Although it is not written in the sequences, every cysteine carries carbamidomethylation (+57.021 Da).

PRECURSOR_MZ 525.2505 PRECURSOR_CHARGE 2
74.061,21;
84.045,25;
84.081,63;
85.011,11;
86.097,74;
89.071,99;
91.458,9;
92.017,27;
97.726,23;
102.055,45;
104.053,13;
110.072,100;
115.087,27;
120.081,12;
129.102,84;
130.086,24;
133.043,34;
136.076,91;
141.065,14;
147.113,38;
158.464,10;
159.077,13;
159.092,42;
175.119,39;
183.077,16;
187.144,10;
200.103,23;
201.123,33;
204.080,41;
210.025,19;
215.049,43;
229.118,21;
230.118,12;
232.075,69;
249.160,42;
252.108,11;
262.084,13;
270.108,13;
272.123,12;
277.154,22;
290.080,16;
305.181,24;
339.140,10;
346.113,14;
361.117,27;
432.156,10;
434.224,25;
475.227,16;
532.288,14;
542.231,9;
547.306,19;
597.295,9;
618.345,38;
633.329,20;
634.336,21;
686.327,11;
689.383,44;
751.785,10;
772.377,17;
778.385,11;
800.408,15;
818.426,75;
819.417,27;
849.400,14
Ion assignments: 147.113 y1+ | 305.181 y3+ | 434.224 y4+ | 547.306 y5+ | 618.345 y6+ | 689.383 y7+ | 818.426 y8+ | 232.075 b2+ | 361.117 b3+ | 432.156 b4+ | 129.102 y1-H2O+ | 130.086 y1-NH3+ | 800.408 y8-H2O+ | 204.080 a2+ | 272.123 internal EAA | 74.061 imm. T | 84.045 imm. E-H2O | 84.081 imm. K-NH3 | 86.097 imm. L/I | 102.055 imm. E | 133.043 imm. C(cam)
Candidates, best first:
1) ACEAAIEGTK	confident
PTMs: only the fixed ones
Elemental formula: C42H72N12O17S
Calculated monoisotopic mass: 1048.4859 Da
Precursor error: +0.5 ppm
Residues the ladder does not order: A1-C2, G8-T9

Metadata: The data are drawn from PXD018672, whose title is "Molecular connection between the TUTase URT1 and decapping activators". Material from Arabidopsis thaliana was analysed. Anti-myc or anti-GFP magnetic bead IP from flower extracts, formaldehyde crosslinking in some; trypsin digestion; nanoLC-MS/MS on Q Exactive+ or TripleTOF 5600; spectral count quantification. Proteins were cut into peptides with trypsin.